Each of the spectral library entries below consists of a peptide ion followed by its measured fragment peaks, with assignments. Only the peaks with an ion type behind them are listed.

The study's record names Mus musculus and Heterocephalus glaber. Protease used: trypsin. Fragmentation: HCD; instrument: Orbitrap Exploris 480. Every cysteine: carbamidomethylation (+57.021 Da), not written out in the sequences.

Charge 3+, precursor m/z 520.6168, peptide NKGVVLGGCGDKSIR
129.103; 835 = int GV-CO
157.098; 155 = int GV
186.124; 242 = int KG
226.119; 348 = b2-NH3
256.166; 363 = int GVV
300.167; 107 = b3
338.193; 91 = y6^2
375.238; 101 = y3
399.232; 125 = b4
418.205; 86 = y7^2
446.719; 225 = y8^2
475.230; 619 = y9^2
482.604; 160 = y14^3
498.299; 86 = b5
503.331; 215 = y4
514.946; 106 = precursor-NH3^3
531.772; 711 = y10^2
581.305; 488 = y11^2
618.354; 73 = y5
630.845; 163 = y12^2
659.352; 501 = y13^2
675.379; 296 = y6
892.436; 256 = y8
949.451; 1000 = y9
1062.531; 473 = y10
Estimated confidence: very high

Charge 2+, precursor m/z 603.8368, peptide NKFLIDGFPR
120.081; 111 = Imm-F
129.114; 53 = Imm-R
175.120; 81 = y1
225.135; 116 = b2-H2O
226.118; 567 = b2-NH3
243.146; 439 = b2
255.146; 358 = y2-NH3
272.174; 145 = y2
362.219; 54 = a3
372.202; 166 = b3-H2O
373.190; 216 = b3-NH3
389.258; 32 = int KFL
390.213; 465 = b3
476.261; 1000 = y4
485.292; 32 = b4-H2O
486.272; 39 = b4-NH3
503.296; 124 = b4
591.288; 408 = y5
595.327; 40 = precursor-NH3^2
616.386; 35 = b5
704.374; 571 = y6
817.459; 730 = y7
947.505; 32 = y8-NH3
964.526; 497 = y8
Estimated confidence: very high

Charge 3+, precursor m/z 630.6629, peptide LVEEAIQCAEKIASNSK
129.103; 62 = y1-H2O
130.087; 24 = y1-NH3
147.114; 39 = y1
157.134; 53 = int AI-CO
185.130; 41 = int AI
185.165; 1000 = a2
201.088; 38 = int EA
201.123; 41 = int VE-CO
213.160; 355 = b2
229.118; 71 = int VE
231.098; 60 = int EE-CO
234.145; 91 = y2
241.083; 57 = int EE-H2O
242.151; 40 = int IQ
259.093; 133 = int EE
312.120; 106 = int EEA-H2O
313.189; 35 = int AIQ
330.130; 297 = int EEA
342.203; 55 = b3
343.108; 25 = int CAE-H2O
348.188; 54 = y3
358.161; 40 = int VEE
361.119; 34 = int CAE
429.200; 49 = int VEEA
435.220; 189 = y4
443.216; 59 = int EEAI
489.177; 25 = int QCAE
506.257; 243 = y5
542.283; 31 = b5
554.275; 109 = y10^2
609.303; 131 = y11-H2O^2
609.797; 279 = y11-NH3^2
618.308; 208 = y11^2
619.338; 155 = y6
674.848; 222 = y12^2
710.367; 284 = y13^2
747.438; 111 = y7
765.886; 73 = y14-H2O^2
774.890; 205 = y14^2
830.401; 155 = y15-H2O^2
839.410; 420 = y15^2
876.474; 95 = y8
947.516; 170 = y9
1090.518; 64 = y10-NH3
1107.549; 315 = y10
1217.595; 48 = y11-H2O
1218.578; 143 = y11-NH3
1235.605; 257 = y11
1348.686; 47 = y12
1419.729; 28 = y13
Estimated confidence: very high